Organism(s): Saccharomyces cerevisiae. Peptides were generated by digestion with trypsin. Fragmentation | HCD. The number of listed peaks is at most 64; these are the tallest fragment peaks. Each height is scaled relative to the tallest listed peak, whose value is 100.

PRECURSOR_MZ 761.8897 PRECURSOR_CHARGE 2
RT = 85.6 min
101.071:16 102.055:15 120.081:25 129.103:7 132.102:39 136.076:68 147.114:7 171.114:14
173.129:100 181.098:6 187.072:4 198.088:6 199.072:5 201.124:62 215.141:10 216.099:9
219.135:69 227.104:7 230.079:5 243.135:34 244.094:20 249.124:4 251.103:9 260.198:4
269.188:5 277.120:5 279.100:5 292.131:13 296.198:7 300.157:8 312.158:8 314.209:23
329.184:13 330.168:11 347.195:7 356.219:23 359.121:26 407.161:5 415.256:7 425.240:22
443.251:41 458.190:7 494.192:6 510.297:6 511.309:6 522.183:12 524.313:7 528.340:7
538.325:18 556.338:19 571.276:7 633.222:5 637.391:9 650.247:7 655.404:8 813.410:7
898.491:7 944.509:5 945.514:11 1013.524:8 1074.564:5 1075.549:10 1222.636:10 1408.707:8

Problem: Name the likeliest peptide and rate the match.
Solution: SILELVNEDYQSI (99%)

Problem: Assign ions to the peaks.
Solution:
  173.129 a2
  219.135 y2
  136.076 immonium Y
  201.124 b2
  443.251 b4
  132.102 y1
  243.135 int(LE)
  359.121 int(NED)
  314.209 b3
  356.219 int(ILE)
  425.240 b4-H2O
  244.094 int(NE)
  556.338 b5
  538.325 b5-H2O
  101.071 immonium Q
  102.055 immonium E
  329.184 y3-H2O
  292.131 int(YQ)
  522.183 int(NEDY)
  330.168 y3-NH3
  215.141 int(LE-CO)
  216.099 int(QS)
  251.103 int(DY-CO)
  637.391 b6-H2O
  655.404 b6
  1013.524 b9
  528.340 a5
  898.491 b8
  296.198 b3-H2O
  347.195 y3
  415.256 a4
  458.190 int(VNED)
  198.088 int(QS-H2O)
  494.192 int(DYQS)
  407.161 int(DYQ)
  279.100 int(DY)

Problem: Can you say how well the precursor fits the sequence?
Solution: We calculate m/z 761.8854, so the error is +5.6 ppm.

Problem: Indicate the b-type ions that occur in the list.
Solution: b2, b3, b4, b5, b6, b8 and b9.

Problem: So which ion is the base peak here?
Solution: m/z 173.129 represents a2, namely the first 2 residues (SI), charge 1+, minus CO.